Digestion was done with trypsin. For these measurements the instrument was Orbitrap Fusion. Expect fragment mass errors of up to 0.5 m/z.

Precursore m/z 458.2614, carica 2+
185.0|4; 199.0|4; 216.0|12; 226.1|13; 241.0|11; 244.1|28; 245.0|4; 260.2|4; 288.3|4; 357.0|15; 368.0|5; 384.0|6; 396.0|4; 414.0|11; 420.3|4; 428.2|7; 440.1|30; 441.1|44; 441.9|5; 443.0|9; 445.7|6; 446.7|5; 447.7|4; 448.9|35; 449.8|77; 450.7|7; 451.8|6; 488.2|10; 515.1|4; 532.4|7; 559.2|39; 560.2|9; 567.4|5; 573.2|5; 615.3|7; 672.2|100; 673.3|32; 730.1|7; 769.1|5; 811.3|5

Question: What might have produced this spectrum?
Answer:
1) NELADLLK | 99%

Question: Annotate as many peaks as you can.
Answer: 672.2 y(6) | 559.2 y(5) | 448.9 precursor-H2O++ | 673.3 y(6) 13C | 244.1 b(2) | 357.0 b(3) | 226.1 b(2)-H2O | 216.0 a(2) | 488.2 y(4) | 560.2 y(5) 13C | 428.2 b(4) | 515.1 a(5) | 260.2 y(2)